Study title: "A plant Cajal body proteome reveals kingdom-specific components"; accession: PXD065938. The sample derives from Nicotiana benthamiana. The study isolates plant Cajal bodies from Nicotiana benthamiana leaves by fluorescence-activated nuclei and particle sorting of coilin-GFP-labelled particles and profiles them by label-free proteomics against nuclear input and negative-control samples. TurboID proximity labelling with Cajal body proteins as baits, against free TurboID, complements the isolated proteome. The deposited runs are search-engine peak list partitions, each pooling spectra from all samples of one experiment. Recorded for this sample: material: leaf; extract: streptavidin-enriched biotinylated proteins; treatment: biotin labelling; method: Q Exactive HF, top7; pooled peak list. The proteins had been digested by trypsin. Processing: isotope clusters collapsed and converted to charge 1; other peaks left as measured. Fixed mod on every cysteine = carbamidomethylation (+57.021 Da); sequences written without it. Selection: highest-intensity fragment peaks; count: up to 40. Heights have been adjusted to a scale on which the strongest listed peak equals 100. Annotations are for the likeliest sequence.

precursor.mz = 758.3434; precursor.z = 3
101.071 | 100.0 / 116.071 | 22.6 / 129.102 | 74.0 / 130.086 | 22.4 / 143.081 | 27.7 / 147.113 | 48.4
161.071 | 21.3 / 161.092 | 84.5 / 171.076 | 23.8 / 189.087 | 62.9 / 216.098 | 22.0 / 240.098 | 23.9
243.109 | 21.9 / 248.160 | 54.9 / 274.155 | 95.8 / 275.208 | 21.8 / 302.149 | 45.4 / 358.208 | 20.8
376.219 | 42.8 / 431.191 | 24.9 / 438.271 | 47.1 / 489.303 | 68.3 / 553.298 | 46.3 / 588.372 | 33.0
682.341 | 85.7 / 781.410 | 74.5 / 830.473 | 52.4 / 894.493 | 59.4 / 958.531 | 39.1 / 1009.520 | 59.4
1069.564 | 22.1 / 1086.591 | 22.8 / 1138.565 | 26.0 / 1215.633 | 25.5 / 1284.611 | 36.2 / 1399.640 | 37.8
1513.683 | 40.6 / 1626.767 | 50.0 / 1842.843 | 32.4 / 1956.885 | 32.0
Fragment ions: 101.071 (immonium Q), 129.102 (y1-18), 130.086 (y1-17), 147.113 (y1), 161.092 (a2), 171.076 (b2-18), 189.087 (b2), 216.098 (int. SQ), 243.109 (int. QN), 275.208 (y2), 431.191 (b4), 438.271 (y3), 553.298 (y4), 682.341 (y5), 781.410 (y6), 894.493 (y7), 1009.520 (y8), 1138.565 (y9), 1399.640 (y11), 1513.683 (y12), 1626.767 (y13), 1842.843 (y15), 1956.885 (y16)
Match: TSQNSELNNM[Oxidation]Q[Deamidated]DLVEDYKK
Conf.: likely
Not ruled out: TSQNSELNN[Deamidated]M[Oxidation]QDLVEDYKK, long shot; TSQNSELN[Deamidated]NM[Oxidation]QDLVEDYKK, long shot
Protein match: Keratin, type II cytoskeletal 2 epidermal (KRT2, P35908); Position in protein: 248-266; Observed mass: 2272.008 Da